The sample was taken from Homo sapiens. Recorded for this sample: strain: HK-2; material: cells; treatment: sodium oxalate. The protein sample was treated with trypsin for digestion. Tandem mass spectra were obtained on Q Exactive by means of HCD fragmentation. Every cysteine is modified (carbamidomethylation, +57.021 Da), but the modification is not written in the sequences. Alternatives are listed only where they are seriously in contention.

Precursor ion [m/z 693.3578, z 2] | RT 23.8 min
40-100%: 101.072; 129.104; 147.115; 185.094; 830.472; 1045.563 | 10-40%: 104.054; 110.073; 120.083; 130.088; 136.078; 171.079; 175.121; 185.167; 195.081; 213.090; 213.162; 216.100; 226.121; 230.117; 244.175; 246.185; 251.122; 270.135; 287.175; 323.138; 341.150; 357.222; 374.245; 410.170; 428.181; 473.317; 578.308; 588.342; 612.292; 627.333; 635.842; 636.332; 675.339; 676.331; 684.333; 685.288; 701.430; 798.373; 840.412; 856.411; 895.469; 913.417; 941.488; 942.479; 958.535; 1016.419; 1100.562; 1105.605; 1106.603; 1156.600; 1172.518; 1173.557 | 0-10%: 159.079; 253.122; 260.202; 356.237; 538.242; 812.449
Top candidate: DPQSQELDVQVK (0.99)
Monoisotopic mass: 1384.6834 Da
Error: +12.7 ppm
Matched intensity: 59%
Species: Homo sapiens
Peaks accounted for: 147.115 [y1+] | 246.185 [y2+] | 374.245 [y3+] | 473.317 [y4+] | 588.342 [y5+] | 701.430 [y6+] | 830.472 [y7+] | 958.535 [y8+] | 1045.563 [y9+] | 635.842 [y11++] | 213.090 [b2+] | 341.150 [b3+] | 428.181 [b4+] | 685.288 [b6+] | 798.373 [b7+] | 129.104 [y1-H2O+] | 130.088 [y1-NH3+] | 356.237 [y3-H2O+] | 357.222 [y3-NH3+] | 1156.600 [y10-NH3+] | 578.308 [y10-H2O++] | 627.333 [y11-NH3++] | 195.081 [b2-H2O+] | 323.138 [b3-H2O+] | 410.170 [b4-H2O+] | 185.094 [a2+] | 216.100 [int. QS] | 226.121 [int. PQ] | 101.072 [Q immonium]